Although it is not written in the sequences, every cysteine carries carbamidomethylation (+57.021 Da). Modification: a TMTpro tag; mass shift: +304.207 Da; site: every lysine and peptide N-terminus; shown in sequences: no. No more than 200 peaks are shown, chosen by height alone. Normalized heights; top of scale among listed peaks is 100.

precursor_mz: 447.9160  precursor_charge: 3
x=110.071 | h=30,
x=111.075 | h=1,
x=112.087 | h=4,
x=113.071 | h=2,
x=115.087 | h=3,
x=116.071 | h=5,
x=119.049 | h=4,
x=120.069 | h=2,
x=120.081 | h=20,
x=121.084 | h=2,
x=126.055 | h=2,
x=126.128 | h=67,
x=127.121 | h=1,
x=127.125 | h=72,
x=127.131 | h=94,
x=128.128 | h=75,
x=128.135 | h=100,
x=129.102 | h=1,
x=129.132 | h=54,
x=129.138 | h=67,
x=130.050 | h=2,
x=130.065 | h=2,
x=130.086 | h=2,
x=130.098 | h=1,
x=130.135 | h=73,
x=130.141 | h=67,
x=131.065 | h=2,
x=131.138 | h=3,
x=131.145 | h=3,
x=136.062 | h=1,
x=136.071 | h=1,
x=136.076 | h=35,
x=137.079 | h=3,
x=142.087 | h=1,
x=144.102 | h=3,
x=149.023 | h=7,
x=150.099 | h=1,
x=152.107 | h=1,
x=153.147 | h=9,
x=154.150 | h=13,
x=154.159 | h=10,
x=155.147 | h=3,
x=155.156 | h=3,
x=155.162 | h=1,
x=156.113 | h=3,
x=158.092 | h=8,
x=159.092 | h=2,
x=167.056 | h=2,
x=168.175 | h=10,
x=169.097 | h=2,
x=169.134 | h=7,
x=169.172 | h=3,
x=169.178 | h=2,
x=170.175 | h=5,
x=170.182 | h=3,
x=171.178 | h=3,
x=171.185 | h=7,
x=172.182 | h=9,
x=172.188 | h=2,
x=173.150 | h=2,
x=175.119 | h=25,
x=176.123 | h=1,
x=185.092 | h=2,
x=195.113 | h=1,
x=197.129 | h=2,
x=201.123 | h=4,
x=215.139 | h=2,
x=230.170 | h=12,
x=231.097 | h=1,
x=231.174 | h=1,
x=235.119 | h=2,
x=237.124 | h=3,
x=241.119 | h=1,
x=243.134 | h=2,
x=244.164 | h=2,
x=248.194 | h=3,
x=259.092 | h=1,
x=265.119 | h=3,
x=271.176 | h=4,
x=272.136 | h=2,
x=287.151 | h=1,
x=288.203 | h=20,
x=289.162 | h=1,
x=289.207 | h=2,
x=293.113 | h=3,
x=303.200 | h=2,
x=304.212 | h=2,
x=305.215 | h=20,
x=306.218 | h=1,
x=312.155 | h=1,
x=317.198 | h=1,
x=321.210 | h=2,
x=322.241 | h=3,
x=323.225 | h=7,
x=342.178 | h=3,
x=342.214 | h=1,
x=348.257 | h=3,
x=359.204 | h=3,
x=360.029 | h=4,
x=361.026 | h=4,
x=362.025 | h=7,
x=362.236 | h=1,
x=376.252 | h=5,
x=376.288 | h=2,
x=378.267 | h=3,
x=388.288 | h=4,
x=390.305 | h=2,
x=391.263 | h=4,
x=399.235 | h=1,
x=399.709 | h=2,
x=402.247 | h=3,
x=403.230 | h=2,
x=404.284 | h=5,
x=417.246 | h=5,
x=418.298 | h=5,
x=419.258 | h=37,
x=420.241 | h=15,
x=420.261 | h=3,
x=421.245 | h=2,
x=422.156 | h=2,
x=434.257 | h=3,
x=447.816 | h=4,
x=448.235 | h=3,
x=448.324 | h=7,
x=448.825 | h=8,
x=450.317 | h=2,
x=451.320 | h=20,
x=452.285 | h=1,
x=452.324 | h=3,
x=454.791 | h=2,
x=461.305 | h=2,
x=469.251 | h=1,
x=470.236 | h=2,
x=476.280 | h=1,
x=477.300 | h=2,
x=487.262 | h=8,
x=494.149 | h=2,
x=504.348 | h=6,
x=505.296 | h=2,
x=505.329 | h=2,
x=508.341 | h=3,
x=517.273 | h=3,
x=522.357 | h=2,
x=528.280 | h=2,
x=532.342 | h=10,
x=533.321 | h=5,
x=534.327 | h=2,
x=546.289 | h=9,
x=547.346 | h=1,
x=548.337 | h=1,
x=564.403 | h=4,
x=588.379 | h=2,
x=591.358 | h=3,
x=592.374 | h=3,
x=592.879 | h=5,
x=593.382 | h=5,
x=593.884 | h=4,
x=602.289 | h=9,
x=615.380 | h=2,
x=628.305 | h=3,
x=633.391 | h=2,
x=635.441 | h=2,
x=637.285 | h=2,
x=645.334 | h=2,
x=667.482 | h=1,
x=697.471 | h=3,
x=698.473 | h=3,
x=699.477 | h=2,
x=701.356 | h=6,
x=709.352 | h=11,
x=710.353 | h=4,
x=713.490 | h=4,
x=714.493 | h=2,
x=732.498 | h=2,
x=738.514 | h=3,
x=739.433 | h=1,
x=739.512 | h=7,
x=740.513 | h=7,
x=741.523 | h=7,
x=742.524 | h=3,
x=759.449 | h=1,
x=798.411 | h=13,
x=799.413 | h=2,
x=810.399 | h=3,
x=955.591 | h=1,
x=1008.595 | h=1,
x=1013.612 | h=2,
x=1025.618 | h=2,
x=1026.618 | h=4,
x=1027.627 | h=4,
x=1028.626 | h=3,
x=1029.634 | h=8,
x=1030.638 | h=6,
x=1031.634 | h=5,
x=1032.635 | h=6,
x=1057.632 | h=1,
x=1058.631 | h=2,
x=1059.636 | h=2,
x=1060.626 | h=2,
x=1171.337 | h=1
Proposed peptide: NITYEELR - near certain
Calculated monoisotopic mass: 1340.7261 Da
Precursor mass error: +0.1 ppm
Share of listed intensity explained: 61%
Bond coverage: 7 of 7
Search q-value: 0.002
Protein: OCIA domain-containing protein 1 (OCIAD1, Q9NX40)
Protein's organism: Homo sapiens
Order taken from the database: none
What each peak is: 175.12: y1, 288.20: y2, 417.25: y3, 546.29: y4, 709.35: y5, 237.12: y5³⁺, 810.40: y6, 419.26: b1, 532.34: b2, 633.39: b3, 158.09: y1-NH3, 271.18: y2-NH3, 399.24: y3-H2O, 528.28: y4-H2O, 615.38: b3-H2O, 391.26: a1, 504.35: a2, 422.16: internal YEE, 112.09: imm. R-NH3, 136.08: imm. Y, 305.22: cleaved tag, 126.13: reporter, 127.12: reporter, 127.13: reporter, 127.13: reporter, 128.13: reporter, 128.14: reporter, 129.13: reporter, 129.14: reporter, 130.14: reporter, 130.14: reporter, 131.14: reporter, 131.15: reporter, 137.08: imm. Y isotope, 176.12: y1 isotope, 289.21: y2 isotope, 306.22: cleaved tag isotope, 420.26: b1 isotope, 710.35: y5 isotope

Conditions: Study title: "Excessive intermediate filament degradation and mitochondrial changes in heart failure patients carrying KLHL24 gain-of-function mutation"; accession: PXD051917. Derived from Homo sapiens. Peptides were generated by digestion with trypsin. Instrument and fragmentation method: Orbitrap Exploris 480, HCD.